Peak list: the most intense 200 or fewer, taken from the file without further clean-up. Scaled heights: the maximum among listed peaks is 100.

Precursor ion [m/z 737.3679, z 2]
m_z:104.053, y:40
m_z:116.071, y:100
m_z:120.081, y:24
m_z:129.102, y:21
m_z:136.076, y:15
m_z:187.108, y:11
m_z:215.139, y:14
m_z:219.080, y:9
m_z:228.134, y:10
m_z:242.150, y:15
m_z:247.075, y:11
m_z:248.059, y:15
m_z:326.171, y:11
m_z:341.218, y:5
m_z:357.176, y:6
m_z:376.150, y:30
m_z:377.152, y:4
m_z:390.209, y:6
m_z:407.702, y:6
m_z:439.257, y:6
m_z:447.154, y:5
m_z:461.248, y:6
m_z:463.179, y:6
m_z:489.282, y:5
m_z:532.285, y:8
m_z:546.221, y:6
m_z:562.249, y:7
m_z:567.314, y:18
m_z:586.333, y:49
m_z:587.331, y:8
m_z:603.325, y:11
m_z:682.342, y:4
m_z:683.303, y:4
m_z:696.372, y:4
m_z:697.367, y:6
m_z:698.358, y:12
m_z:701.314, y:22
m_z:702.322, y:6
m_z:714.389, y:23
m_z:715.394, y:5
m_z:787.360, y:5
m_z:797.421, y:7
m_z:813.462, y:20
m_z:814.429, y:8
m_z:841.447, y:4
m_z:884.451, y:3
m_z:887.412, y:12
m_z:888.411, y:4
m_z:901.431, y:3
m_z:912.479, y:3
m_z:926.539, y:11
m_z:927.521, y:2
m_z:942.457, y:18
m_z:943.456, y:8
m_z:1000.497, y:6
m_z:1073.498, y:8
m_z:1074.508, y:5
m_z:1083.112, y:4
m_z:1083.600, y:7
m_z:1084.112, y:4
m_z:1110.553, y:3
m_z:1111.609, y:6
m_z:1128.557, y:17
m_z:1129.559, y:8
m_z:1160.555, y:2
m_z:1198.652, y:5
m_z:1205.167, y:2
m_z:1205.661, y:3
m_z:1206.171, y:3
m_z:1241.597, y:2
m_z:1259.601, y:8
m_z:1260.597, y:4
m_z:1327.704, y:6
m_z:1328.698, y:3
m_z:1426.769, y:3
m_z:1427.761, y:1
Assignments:
mz,ion
116.071,y1 +P
215.139,y2 +V
912.479,y8
187.108,b2 +VS
562.249,b5 +PYD
887.412,b8 +PLD
1000.497,b9 +L
1128.557,b10 +Q
1259.601,b11 +M
797.421,y7-H2O
1110.553,b10-H2O
1241.597,b11-H2O
326.171,internal-DPL
357.176,internal-DLQ
376.150,internal-PYD
439.257,internal-PLDL
463.179,internal-SPYD
567.314,internal-PLDLQ
698.358,internal-PLDLQM
701.314,internal-PYDPLD
104.053,immonium M
136.076,immonium Y
377.152,internal-PYD M+1
702.322,internal-PYDPLD M+1
888.411,b8 M+1
1129.559,b10 M+1
1260.597,b11 M+1
Candidate: VSPYDPLDLQMVP (confidence 99%)
Modified residues: none | Formula: C67H104N14O21S | Calculated mass: 1472.7221 Da | Error: -0.6 ppm | Species: Mus musculus | Measured neutral mass: 1472.721 Da

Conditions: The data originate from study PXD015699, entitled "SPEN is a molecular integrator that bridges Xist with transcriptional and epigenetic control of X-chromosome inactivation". Sample origin: Mus musculus. Sample details: material: nuclear extract; extract: GFP-trap immunoprecipitate. The peptides come from proteins digested with trypsin. For these measurements the instrument was Q Exactive HF-X and fragmentation was done by HCD.